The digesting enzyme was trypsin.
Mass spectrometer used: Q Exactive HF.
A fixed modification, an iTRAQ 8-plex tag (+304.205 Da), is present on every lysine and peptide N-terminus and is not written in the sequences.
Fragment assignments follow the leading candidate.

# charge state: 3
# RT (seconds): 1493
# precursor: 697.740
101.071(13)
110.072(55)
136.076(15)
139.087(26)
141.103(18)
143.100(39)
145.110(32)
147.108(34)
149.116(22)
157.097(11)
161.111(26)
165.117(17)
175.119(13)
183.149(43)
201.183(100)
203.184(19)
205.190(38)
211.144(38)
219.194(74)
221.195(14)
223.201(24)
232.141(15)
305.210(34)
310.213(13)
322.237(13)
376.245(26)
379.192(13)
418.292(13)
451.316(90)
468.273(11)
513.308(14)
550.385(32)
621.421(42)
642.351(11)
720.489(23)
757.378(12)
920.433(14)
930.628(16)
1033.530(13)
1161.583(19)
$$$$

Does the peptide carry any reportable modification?
Yes, it bears deamidation on N4.

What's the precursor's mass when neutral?
Evaluating 3 × (m/z − 1.00728) gives 2090.198 Da.

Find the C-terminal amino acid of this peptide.
K, lysine.

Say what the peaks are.
  451.316 y1
  550.385 y2
  621.421 y3
  720.489 y4
  930.628 y6
  376.245 b1
  513.308 b2
  642.351 b3
  757.378 b4
  379.192 b4^2+
  920.433 b5
  1033.530 b6
  1161.583 b7
  310.213 internal PLV
  101.071 immonium Q
  110.072 immonium H
  136.076 immonium Y
  305.210 tag ion

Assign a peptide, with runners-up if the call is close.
{"AHEN[+0.9840]YLQPLVAVK": 0.99}

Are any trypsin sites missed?
Count: 0.